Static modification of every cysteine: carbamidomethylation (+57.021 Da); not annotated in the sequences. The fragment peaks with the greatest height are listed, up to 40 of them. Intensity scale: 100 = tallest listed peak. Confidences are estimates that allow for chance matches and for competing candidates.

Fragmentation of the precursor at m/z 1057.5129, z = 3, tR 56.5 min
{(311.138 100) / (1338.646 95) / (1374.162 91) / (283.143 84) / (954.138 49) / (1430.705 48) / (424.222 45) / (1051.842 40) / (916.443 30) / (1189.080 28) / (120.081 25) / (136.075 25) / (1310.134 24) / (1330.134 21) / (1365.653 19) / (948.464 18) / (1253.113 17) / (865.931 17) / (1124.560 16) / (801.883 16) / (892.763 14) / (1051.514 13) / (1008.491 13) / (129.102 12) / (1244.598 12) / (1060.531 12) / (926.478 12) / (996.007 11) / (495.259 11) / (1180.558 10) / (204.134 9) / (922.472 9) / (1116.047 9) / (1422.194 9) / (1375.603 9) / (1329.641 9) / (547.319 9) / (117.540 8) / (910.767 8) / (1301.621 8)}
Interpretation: FYLAGNQEQEFLKYQQEQGGHQSQKGK, 0.99
Elemental formula: C140H208N40O45
Theoretical neutral mass: 3169.5217 Da
Precursor mass error: -1.5 ppm
Explained intensity: 94%
Bond coverage: 16 of 26
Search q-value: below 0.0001
Observed mass: 3169.517 Da
Order not shown by the fragments: Y14-Q18, G19-Q22, S23-K25, G26-K27
Annotation: 204.134 = y2, 547.319 = y5, 926.478 = y9, 801.883 = y14²⁺, 865.931 = y15²⁺, 922.472 = y16²⁺, 996.007 = y17²⁺, 1060.531 = y18²⁺, 1124.560 = y19²⁺, 1189.080 = y20²⁺, 1253.113 = y21²⁺, 1310.134 = y22²⁺, 1338.646 = y23²⁺, 1374.162 = y24²⁺, 916.443 = y24³⁺, 1430.705 = y25²⁺, 954.138 = y25³⁺, 1008.491 = y26³⁺, 311.138 = b2, 424.222 = b3, 495.259 = b4, 129.102 = y1-H2O, 1116.047 = y19-NH3²⁺, 1180.558 = y20-NH3²⁺, 1244.598 = y21-NH3²⁺, 1301.621 = y22-NH3²⁺, 1329.641 = y23-H2O²⁺, 1330.134 = y23-NH3²⁺, 1365.653 = y24-NH3²⁺, 1422.194 = y25-NH3²⁺, 283.143 = a2, 1051.514 = precursor-H2O³⁺, 1051.842 = precursor-NH3³⁺, 120.081 = imm. F, 136.075 = imm. Y

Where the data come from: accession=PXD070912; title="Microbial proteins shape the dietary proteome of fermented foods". Experimental condition: material: tempeh; extract: SDS lysate, S-Trap tryptic peptides. The proteins had been digested by trypsin. Acquisition: HCD on Orbitrap Exploris 480.